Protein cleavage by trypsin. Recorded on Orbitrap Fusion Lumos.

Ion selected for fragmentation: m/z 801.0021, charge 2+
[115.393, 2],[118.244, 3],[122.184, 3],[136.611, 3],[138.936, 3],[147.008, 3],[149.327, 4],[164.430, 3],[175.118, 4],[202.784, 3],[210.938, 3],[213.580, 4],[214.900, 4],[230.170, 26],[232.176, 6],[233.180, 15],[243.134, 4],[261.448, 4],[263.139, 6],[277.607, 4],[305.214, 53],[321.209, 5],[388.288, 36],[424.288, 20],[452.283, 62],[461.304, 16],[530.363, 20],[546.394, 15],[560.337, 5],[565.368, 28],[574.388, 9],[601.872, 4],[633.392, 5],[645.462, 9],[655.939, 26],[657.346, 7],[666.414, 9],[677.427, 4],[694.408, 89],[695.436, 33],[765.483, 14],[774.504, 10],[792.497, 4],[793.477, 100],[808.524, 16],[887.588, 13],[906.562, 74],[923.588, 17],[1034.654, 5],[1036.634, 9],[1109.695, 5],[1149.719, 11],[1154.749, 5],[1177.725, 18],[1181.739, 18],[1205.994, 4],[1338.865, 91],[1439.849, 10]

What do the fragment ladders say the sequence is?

A precursor at m/z 801.0021 with charge 2+ means a neutral mass of 1599.990 Da.

y series, read from the C-terminus, starting from water plus a proton (19.018):
y2 263.139: +244.121 = maybe F + P, or L/I + M; order not shown
y3 695.436: +432.297 = K(+304.21)
y4 808.524: +113.088 = L/I
y6 1036.634: +228.110 = maybe D + L/I, or E + V, or M + P; order not shown
y7 1149.719: +113.085 = L/I
Remainder from the last y ion to MH+: 451.28 = F with the terminal +304.21

Beginning at a proton (1.007), read the b ions from the N-terminus:
b1 452.283: +451.276 = F with the terminal +304.21
b2 565.368: +113.085 = L/I
b3 694.408: +129.040 = E
b4 793.477: +99.069 = V
b5 906.562: +113.085 = L/I
b6 1338.865: +432.303 = K(+304.21)
Delta (MH+ - H2O - last b): 244.12 = maybe F + P, or L/I + M; order not shown

Sequence with mass gaps: [TMTpro]-FLEVLK[TMTpro]<gap 244.121>. Read L as L or I.

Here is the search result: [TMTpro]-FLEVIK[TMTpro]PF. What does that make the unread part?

PF weighs 244.121, for the gap of 244.121.
Whole peptide: calculated 1599.989 Da, measured 1599.990.

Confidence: 99%
Identified fragments: 793.477: b4 | 1338.865: b6 | 694.408: b3 | 906.562: b5 | 452.283: b1 | 305.214: whole tag | 695.436: y3 | 565.368: b2 | 530.363: internal K[TMTpro]P | 424.288: a1 | 808.524: y4 | 546.394: internal IK[TMTpro] | 765.483: a4 | 1149.719: y7 | 774.504: internal EVIK[TMTpro] | 666.414: a3 | 1036.634: y6 | 645.462: internal VIK[TMTpro] | 263.139: y2 | 243.134: internal LE | 677.427: y3-H2O